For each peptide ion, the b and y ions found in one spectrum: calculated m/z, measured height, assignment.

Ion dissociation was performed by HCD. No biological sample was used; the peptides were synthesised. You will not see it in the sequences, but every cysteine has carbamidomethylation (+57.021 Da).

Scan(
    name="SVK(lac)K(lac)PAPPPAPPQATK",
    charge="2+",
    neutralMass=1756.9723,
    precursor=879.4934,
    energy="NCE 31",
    mz_array=[1003.5571, 387.2238, 1171.6470, 641.3617, 587.3399, 502.2822, 755.4298, 147.1128, 686.3852, 906.5043, 1074.5942, 319.1976, 248.1605, 809.4516, 544.3090, 712.3988, 949.5353, 684.3926, 187.1077, 852.4825, 1117.6252, 1571.8792, 1371.7631],
    intensity_array=[1000, 580, 549, 286, 192, 134, 107, 104, 92, 69, 59, 36, 34, 33, 25, 20, 16, 14, 9, 6, 6, 6, 4],
    ion=["y10+", "b3+", "y12+", "y6+", "b4+", "y10++", "b6+", "y1+", "y13++", "y9+", "y11+", "y3+", "y2+", "y8+", "y5+", "y7+", "b8+", "b5+", "b2+", "b7+", "b10+", "y14+", "y13+"]
)

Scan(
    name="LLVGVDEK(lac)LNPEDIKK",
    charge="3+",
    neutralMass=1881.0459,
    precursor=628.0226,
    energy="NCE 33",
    mz_array=[227.1754, 729.4141, 843.4570, 956.5411, 147.1128, 778.9119, 828.4462, 1400.7268, 1156.6572, 700.8670, 275.2078, 503.3188, 1285.6998, 388.2918, 643.3535, 365.2107, 383.2653, 578.8323, 632.3614, 326.2438, 750.4012, 1556.8167, 926.5193, 884.9882],
    intensity_array=[1000, 993, 701, 679, 510, 449, 432, 297, 227, 212, 190, 179, 169, 162, 96, 85, 75, 63, 60, 57, 55, 54, 52, 47],
    ion=["b2+", "y6+", "y7+", "y8+", "y1+", "y13++", "y14++", "y11+", "y9+", "y11++", "y2+", "y4+", "y10+", "y3+", "y10++", "y6++", "b4+", "y9++", "y5+", "b3+", "y12++", "y13+", "b8+", "y15++"]
)

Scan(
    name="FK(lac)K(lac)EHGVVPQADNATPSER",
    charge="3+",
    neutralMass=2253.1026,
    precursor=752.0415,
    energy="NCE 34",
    mz_array=[1069.5676, 970.4993, 960.4381, 488.2463, 593.2784, 774.3741, 1185.5494, 889.4010, 660.3311, 436.2191, 871.4308, 589.2940, 175.1190, 485.7533, 1088.4967, 814.4094, 348.1918, 647.8431, 789.3870, 407.7083, 391.1936, 535.2875, 548.3079, 953.9663],
    intensity_array=[1000, 743, 674, 565, 464, 453, 434, 401, 340, 333, 321, 320, 237, 191, 149, 122, 93, 73, 65, 62, 60, 54, 49, 48],
    ion=["b8+", "b7+", "y9+", "y4+", "y11++", "y7+", "y11+", "y8+", "y6+", "b6++", "b6+", "y5+", "y1+", "b7++", "y10+", "b5+", "b2+", "b10++", "y15++", "b5++", "y3+", "b8++", "b3+", "y17++"]
)

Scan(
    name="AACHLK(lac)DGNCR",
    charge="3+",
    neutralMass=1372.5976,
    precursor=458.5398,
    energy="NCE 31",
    mz_array=[175.1190, 143.0815, 506.2140, 253.6106, 335.1496, 553.2551, 463.2134, 467.7242, 440.1711, 449.1925, 651.7875, 220.5892, 536.2537],
    intensity_array=[1000, 902, 283, 153, 89, 83, 54, 50, 38, 25, 25, 8, 5],
    ion=["y1+", "b2+", "y4+", "y4++", "y2+", "b5+", "b8++", "y7++", "b4+", "y3+", "y10++", "b4++", "y8++"]
)

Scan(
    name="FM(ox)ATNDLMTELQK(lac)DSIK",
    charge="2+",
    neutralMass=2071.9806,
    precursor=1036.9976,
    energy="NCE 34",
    mz_array=[295.1111, 1133.6049, 1264.6454, 662.3719, 790.4305, 1377.7294, 366.1482, 462.2558, 147.1128, 1032.5571, 903.5146, 347.2289, 1606.7993, 1492.7563, 696.2657, 1778.8840, 1707.8469, 467.1959, 260.1969],
    intensity_array=[1000, 925, 824, 674, 424, 390, 363, 351, 335, 333, 324, 247, 199, 165, 152, 147, 147, 132, 101],
    ion=["b2+", "y9+", "y10+", "y5+", "y6+", "y11+", "b3+", "y4+", "y1+", "y8+", "y7+", "y3+", "y13+", "y12+", "b6+", "y15+", "y14+", "b4+", "y2+"]
)

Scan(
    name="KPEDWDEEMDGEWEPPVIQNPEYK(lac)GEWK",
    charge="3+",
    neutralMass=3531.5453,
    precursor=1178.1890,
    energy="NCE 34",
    mz_array=[878.9489, 1108.5310, 333.1921, 882.4356, 1222.5739, 519.2562, 1461.5475, 1756.8905, 719.3723, 1776.6693, 1350.6324, 1463.7166, 1275.4834, 1029.4160, 771.3308, 147.1128, 226.1550, 1659.8376, 355.1976, 900.3734, 1160.4564, 1647.6268, 656.3038, 830.4225, 470.2245, 1562.7849, 1332.5049, 554.7691],
    intensity_array=[1000, 625, 318, 310, 293, 276, 229, 196, 188, 159, 152, 147, 140, 120, 119, 101, 92, 90, 78, 75, 66, 65, 65, 65, 63, 42, 38, 36],
    ion=["y14++", "y8+", "y2+", "y6+", "y9+", "y4+", "b12+", "y14+", "y5+", "b14+", "y10+", "y11+", "b10+", "b8+", "b6+", "y1+", "b2+", "y13+", "b3+", "b7+", "b9+", "b13+", "b5+", "y13++", "b4+", "y12+", "b11+", "y8++"]
)

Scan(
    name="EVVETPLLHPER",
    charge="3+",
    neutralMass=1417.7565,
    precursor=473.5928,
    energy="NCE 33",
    mz_array=[431.2507, 401.2143, 538.2732, 861.4941, 651.3573, 229.1183, 481.7745, 764.4413, 175.1190, 269.6403, 962.5418, 382.7243, 326.1823, 1091.5844, 546.2958, 201.1108, 304.1616, 595.8300, 328.1867, 645.3643, 457.2293],
    intensity_array=[1000, 929, 917, 722, 640, 597, 347, 340, 196, 137, 133, 127, 120, 43, 31, 28, 27, 21, 19, 18, 7],
    ion=["y7++", "y3+", "y4+", "y7+", "y5+", "b2+", "y8++", "y6+", "y1+", "y4++", "y8+", "y6++", "y5++", "y9+", "y9++", "y3++", "y2+", "y10++", "b3+", "y11++", "b4+"]
)

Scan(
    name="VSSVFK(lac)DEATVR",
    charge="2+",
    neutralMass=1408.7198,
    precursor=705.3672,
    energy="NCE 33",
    mz_array=[1037.5262, 690.3417, 890.4578, 575.3148, 1223.6266, 175.1190, 1136.5946, 519.2667, 187.1077, 1310.6587, 446.2722, 274.1397, 375.2350, 274.1874, 445.7325, 373.2082, 568.8010],
    intensity_array=[1000, 597, 583, 237, 220, 193, 170, 155, 154, 151, 134, 103, 73, 60, 51, 28, 19],
    ion=["y8+", "y6+", "y7+", "y5+", "y10+", "y1+", "y9+", "y8++", "b2+", "y11+", "y4+", "b3+", "y3+", "y2+", "y7++", "b4+", "y9++"]
)

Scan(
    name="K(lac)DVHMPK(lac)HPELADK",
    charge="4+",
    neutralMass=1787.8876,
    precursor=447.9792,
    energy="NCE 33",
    mz_array=[672.3563, 336.6818, 552.2776, 147.1128, 446.2609, 553.7957, 333.1768, 262.1397, 683.3181, 316.1503, 575.3035, 415.2187, 980.4870, 337.1819, 809.4152, 458.8993, 559.2766, 276.6425, 448.5519, 619.3159, 1106.5841, 505.2693, 780.3709, 530.2645, 1009.5313, 405.2112, 1117.5459, 369.5329, 764.3848, 728.8663, 491.9221, 687.8453, 607.8030, 490.7471, 342.1627],
    intensity_array=[1000, 897, 845, 666, 641, 602, 541, 513, 500, 488, 469, 453, 431, 418, 350, 322, 234, 214, 184, 180, 159, 138, 119, 92, 77, 75, 70, 70, 64, 64, 58, 56, 40, 32, 31],
    ion=["y6+", "y6++", "b4+", "y1+", "y4+", "y9++", "y3+", "y2+", "b5+", "b2+", "y5+", "b3+", "b7+", "y8+++", "y7+", "y11+++", "b8++", "b4++", "b10+++", "y10++", "y9+", "y8++", "b6+", "y13+++", "y8+", "y7++", "b8+", "y9+++", "b12++", "b11++", "y12+++", "y11++", "b9++", "b7++", "b5++"]
)

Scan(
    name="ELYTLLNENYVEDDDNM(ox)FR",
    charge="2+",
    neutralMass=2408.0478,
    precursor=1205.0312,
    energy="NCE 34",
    mz_array=[243.1339, 1057.3892, 175.1190, 507.2449, 1156.4575, 583.2657, 1433.5638, 406.1973, 813.3196, 928.3465, 698.2927, 1676.6493, 1319.5209, 620.3290, 1789.7334, 322.1874],
    intensity_array=[1000, 895, 681, 586, 521, 458, 390, 375, 370, 324, 298, 297, 259, 210, 175, 146],
    ion=["b2+", "y8+", "y1+", "b4+", "y9+", "y4+", "y11+", "b3+", "y6+", "y7+", "y5+", "y13+", "y10+", "b5+", "y14+", "y2+"]
)

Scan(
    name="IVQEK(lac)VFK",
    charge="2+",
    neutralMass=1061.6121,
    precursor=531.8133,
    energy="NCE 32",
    mz_array=[850.4669, 949.5353, 147.1128, 213.1598, 722.4083, 294.1812, 341.2183, 593.3657, 393.2496, 475.2713, 385.2263, 769.4454, 916.5139, 470.2609, 670.3770, 425.7371, 297.1865],
    intensity_array=[1000, 555, 500, 460, 356, 319, 224, 217, 197, 135, 96, 40, 31, 25, 21, 14, 6],
    ion=["y6+", "y7+", "y1+", "b2+", "y5+", "y2+", "b3+", "y4+", "y3+", "y7++", "b6++", "b6+", "b7+", "b4+", "b5+", "y6++", "y4++"]
)

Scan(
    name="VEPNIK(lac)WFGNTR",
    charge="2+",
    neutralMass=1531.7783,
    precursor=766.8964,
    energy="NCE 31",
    mz_array=[780.3787, 652.8409, 175.1190, 980.4948, 1304.6746, 229.1183, 594.2994, 1093.5789, 447.2310, 604.3146, 753.4141, 1207.6218, 440.2140, 326.1711, 717.3622, 547.2931, 543.7845, 1257.6262, 629.3168, 390.2096, 490.7511, 1358.6740, 553.2980],
    intensity_array=[1000, 954, 625, 607, 408, 396, 383, 345, 231, 150, 142, 132, 106, 103, 97, 87, 85, 41, 39, 37, 28, 20, 14],
    ion=["y6+", "y10++", "y1+", "y7+", "y10+", "b2+", "y5+", "y8+", "y4+", "y9++", "b6+", "y9+", "b4+", "b3+", "y11++", "y8++", "b8++", "b10+", "b10++", "y3+", "y7++", "b11+", "b5+"]
)

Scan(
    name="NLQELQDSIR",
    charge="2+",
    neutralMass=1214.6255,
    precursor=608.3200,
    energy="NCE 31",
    mz_array=[988.5058, 860.4472, 731.4046, 618.3206, 228.1343, 375.2350, 490.2620, 175.1190, 356.1928, 485.2354, 726.3781, 288.2030, 598.3195, 366.2060, 1101.5898, 494.7565, 309.6639, 430.7273],
    intensity_array=[1000, 887, 631, 528, 449, 365, 333, 332, 266, 116, 103, 73, 39, 39, 30, 28, 21, 9],
    ion=["y8+", "y7+", "y6+", "y5+", "b2+", "y3+", "y4+", "y1+", "b3+", "b4+", "b6+", "y2+", "b5+", "y6++", "y9+", "y8++", "y5++", "y7++"]
)